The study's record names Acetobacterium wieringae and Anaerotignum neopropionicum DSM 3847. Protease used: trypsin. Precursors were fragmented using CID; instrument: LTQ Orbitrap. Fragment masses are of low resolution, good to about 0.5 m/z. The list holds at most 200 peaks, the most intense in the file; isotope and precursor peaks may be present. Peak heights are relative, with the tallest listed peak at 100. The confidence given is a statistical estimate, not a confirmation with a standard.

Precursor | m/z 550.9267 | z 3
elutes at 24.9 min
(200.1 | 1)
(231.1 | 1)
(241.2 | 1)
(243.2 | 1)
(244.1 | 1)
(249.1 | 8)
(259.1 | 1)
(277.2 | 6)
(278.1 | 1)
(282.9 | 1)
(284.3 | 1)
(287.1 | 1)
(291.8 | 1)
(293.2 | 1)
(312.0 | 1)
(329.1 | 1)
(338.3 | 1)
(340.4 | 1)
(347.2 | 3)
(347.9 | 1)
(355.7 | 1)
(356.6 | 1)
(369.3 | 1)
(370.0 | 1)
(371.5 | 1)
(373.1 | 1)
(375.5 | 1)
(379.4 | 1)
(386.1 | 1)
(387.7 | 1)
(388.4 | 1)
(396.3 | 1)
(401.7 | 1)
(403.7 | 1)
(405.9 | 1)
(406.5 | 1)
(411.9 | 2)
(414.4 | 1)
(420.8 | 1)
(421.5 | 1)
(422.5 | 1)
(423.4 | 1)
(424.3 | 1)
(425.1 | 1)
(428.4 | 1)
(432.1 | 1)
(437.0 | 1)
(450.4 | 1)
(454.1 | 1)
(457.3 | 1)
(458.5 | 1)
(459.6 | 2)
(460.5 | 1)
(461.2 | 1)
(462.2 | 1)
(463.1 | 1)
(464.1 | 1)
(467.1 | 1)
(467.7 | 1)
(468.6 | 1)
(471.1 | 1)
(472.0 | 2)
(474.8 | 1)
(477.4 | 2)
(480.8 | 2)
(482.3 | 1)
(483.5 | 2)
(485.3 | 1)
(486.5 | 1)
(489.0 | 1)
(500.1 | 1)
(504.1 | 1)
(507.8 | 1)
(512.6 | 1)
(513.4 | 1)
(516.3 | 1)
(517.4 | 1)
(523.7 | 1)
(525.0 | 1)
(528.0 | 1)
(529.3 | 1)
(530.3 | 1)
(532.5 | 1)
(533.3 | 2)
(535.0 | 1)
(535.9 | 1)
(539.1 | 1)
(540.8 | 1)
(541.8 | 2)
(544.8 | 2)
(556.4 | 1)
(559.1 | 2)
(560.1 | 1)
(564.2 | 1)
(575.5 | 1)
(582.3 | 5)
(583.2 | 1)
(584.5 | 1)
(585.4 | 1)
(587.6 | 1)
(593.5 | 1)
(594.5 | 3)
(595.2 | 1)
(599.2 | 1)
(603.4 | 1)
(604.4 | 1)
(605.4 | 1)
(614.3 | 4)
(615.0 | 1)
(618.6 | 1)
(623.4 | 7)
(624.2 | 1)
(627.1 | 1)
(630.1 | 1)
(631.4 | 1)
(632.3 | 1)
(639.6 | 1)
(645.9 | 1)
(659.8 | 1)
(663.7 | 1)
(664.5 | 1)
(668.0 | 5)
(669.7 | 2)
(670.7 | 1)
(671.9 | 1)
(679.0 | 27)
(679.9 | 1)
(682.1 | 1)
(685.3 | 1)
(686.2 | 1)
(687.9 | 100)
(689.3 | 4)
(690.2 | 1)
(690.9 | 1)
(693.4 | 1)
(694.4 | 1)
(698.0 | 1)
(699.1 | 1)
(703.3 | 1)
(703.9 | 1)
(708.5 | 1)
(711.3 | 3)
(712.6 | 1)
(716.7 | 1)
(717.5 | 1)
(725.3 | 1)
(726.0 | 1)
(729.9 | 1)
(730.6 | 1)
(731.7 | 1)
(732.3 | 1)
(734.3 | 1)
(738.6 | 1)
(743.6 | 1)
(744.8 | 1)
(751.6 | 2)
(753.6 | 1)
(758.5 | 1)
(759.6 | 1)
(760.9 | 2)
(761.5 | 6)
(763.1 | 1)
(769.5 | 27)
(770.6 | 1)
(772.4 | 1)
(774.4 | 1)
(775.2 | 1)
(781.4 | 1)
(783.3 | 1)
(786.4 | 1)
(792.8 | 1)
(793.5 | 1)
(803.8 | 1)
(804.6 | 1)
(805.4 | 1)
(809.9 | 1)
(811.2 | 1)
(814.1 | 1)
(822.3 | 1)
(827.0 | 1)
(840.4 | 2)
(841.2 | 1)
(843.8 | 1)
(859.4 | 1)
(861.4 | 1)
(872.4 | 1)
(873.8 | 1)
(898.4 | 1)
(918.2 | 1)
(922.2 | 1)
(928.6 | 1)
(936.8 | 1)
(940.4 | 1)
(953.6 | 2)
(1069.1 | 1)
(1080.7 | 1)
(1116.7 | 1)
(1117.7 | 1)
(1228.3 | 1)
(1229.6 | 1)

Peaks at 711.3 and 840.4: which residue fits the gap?
The residue mass of glutamate (E) is 129.0, which matches the gap of 129.1.

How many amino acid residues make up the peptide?
Residue count: 13.

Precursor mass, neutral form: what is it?
The m/z less the proton mass (1.00728), all multiplied by 3, is 1649.758 Da.

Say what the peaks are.
a2+: 249.1
b2+: 277.2
y6-H2O++: 347.2
y8++: 477.4
y5+: 582.3
y5+ iso1: 583.2
y10-H2O++: 614.3
y10++: 623.4
y11-H2O++: 679.0
y11++: 687.9
y6+: 711.3
y12++: 769.5
y7+: 840.4
y8+: 953.6

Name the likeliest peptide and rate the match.
LYEEYLEEPNSHK
Confidence: 99%

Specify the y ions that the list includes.
y5, y6, y7, y8, y10, y11 and y12.

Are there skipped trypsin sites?
It has none.